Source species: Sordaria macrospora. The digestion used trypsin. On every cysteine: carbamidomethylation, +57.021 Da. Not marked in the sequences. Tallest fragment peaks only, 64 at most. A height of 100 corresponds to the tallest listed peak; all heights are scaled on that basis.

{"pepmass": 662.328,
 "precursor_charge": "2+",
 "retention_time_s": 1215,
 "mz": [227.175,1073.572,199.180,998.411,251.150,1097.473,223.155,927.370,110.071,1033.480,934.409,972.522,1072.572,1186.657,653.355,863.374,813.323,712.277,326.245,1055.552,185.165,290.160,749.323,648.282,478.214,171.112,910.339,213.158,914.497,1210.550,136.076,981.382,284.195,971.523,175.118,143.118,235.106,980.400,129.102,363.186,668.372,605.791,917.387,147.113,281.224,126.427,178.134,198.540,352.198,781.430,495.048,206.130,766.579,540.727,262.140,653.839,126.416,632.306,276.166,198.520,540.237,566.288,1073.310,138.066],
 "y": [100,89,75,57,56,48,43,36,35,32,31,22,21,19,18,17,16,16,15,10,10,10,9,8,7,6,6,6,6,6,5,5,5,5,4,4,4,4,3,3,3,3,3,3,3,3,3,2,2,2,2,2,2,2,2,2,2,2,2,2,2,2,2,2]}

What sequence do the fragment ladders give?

Since the precursor at m/z 662.328 has charge 2+, its neutral mass is 1322.641 Da.

Beginning at water plus a proton (19.018), read the y ions from the C-terminus:
y1 147.113: +128.095 = K
y2 262.140: +115.027 = D
y3 363.186: +101.046 = T
y4 478.214: +115.028 = D
y6 712.277: +234.063 = a gap that may be M(+15.99) + S (this step gives no order)
y7 813.323: +101.046 = T
y8 927.370: +114.047 = N
y9 998.411: +71.041 = A
y10 1097.473: +99.062 = V
y11 1210.550: +113.077 = L/I
From the end of the y ladder to the whole peptide (MH+): 113.10 = L/I

The b ions, taken from the N-terminus, build up from a proton (1.007):
b2 227.175: +226.168 = perhaps L/I + L/I
b3 326.245: +99.070 = V

Result: LLVANT[gap 234.063]DTDK, incomplete where a mass is shown. L = Leu or Ile.

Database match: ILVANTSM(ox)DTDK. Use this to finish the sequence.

The gap of 234.063 is SM(ox), calculated 234.067.
Whole peptide: calculated 1322.639 Da, measured 1322.641.

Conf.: very high, 99%
Peak identities: y1-H2O (129.10), VA-CO internal (143.12), y1 (147.11), VA internal (171.11), LV-CO internal (185.17), a2 (199.18), LV internal (213.16), b2 (227.18), y2 (262.14), LVA internal (284.20), b3 (326.25), y3 (363.19), y4 (478.21), y10-H2O^2 (540.24), y10-NH3^2 (540.73), y11^2 (605.79), y6-CH4SO (648.28), y6 (712.28), y7 (813.32), y8-CH4SO (863.37), y8-NH3 (910.34), y8 (927.37), y9-CH4SO (934.41), y9-H2O (980.40), y9-NH3 (981.38), y9 (998.41), y10-CH4SO (1033.48), y10 (1097.47), y11 (1210.55)
Further peaks fit a co-eluting peptide: HLTGPAQLTQTR, charge 2, m/z 661.86; its peaks: y1 (175.12), b2 (251.15), y2 (276.17), b3 (352.20), y8 (914.50), y9 (971.52), y10 (1072.57)